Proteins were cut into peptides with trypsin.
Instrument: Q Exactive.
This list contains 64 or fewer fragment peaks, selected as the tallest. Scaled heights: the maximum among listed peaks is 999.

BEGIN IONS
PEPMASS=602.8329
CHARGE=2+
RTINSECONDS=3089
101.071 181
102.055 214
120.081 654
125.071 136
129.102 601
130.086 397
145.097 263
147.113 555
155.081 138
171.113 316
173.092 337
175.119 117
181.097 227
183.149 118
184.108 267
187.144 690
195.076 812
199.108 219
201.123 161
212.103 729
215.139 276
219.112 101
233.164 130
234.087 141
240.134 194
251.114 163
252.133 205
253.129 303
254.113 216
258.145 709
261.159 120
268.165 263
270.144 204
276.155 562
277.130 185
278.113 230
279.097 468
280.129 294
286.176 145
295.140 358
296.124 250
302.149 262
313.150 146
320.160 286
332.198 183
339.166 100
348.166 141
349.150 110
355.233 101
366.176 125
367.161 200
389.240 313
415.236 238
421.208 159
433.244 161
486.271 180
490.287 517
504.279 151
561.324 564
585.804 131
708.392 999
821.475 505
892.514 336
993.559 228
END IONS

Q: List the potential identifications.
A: NPTALFATIEK
Probability: 0.99

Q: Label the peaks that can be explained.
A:
102.055 Imm-E
120.081 Imm-F
129.102 y1-H2O
130.086 y1-NH3
145.097 internal TA-CO
147.113 y1
155.081 internal TA-H2O
171.113 internal PT-CO
173.092 internal TA
181.097 internal PT-H2O
184.108 a2
187.144 internal TI-CO
195.076 b2-NH3
199.108 internal PT
212.103 b2
215.139 internal TI
219.112 internal FA
233.164 internal LF-CO
252.133 internal PTA-H2O
258.145 y2-H2O
261.159 internal LF
268.165 internal TAL-H2O
270.144 internal PTA
276.155 y2
286.176 internal TAL
295.140 b3-H2O
296.124 b3-NH3
302.149 internal FAT-H2O
313.150 b3
320.160 internal FAT
332.198 internal ALF
366.176 b4-H2O
367.161 b4-NH3
389.240 y3
433.244 internal TALF
490.287 y4
561.324 y5
708.392 y6
821.475 y7
892.514 y8
993.559 y9